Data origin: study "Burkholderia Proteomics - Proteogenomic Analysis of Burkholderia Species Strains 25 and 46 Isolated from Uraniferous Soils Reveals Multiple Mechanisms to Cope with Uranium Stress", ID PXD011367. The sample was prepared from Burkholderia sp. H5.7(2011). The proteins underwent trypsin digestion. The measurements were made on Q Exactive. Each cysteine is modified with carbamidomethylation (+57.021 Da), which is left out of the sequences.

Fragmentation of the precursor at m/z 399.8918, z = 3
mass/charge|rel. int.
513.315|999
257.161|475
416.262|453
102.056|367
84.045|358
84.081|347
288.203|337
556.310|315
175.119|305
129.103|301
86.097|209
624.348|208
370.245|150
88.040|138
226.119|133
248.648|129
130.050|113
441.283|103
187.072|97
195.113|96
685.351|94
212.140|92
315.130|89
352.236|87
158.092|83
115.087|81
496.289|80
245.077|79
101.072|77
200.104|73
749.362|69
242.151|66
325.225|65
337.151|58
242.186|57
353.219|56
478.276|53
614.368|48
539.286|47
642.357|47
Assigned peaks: y4+ 513.315; y4++ 257.161; y3+ 416.262; immonium E 102.056; immonium E-H2O 84.045; immonium K-NH3 84.081; y2+ 288.203; b5+ 556.310; y1+ 175.119; immonium L/I 86.097; y5-H2O+ 624.348; b3+ 370.245; immonium D 88.040; internal PQ 226.119; y4-NH3++ 248.648; b4+ 441.283; internal AD 187.072; b6+ 685.351; b4-H2O++ 212.140; internal QAD 315.130; b3-H2O+ 352.236; y1-NH3+ 158.092; y4-NH3+ 496.289; internal DE 245.077; immonium Q 101.072; internal QA 200.104; internal IQ 242.151; b2+ 242.186; b3-NH3+ 353.219; b5-NH3+ 539.286; y5+ 642.357
Candidates:
1) KIQADEPQLR [0.99]
Precursor mass error: +1.9 ppm
Intensity explained: 87%
Residues the ladder does not order: K1-I2